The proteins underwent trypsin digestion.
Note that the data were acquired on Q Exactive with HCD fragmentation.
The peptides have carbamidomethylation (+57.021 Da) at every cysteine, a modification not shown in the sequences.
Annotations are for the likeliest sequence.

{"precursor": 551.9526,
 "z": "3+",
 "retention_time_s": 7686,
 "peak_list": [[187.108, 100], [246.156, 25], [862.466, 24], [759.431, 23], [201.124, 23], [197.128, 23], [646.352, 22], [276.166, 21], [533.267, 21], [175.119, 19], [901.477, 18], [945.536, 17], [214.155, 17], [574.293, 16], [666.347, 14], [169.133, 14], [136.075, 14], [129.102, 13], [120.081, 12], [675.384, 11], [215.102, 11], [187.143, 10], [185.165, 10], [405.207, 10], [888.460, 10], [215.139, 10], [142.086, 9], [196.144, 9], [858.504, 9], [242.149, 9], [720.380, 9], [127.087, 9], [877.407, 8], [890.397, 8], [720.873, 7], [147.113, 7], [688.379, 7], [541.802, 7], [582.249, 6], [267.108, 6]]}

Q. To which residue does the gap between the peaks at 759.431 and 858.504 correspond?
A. The interval measures 99.073 and matches valine (V), residue mass 99.068.

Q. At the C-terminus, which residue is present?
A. Arginine, written R.

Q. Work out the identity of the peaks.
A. 175.12: y1+ +R | 276.17: y2+ +T | 405.21: y3+ +E | 533.27: y4+ +Q | 646.35: y5+ +L | 759.43: y6+ +I | 858.50: y7+ +V | 945.54: y8+ +S | 541.80: y9++ +H | 720.38: y12++ +DLE | 215.10: b2+ +DV | 877.41: b8-H2O+ | 187.11: a2+ | 214.16: internal LQ-CO | 242.15: internal LQ | 267.11: internal EH

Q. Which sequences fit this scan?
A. DVDLEHSVILQETR
Assignment confidence: 99%
Competing matches: nothing close

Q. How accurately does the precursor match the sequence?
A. Calc. m/z 551.9529, error -0.6 ppm.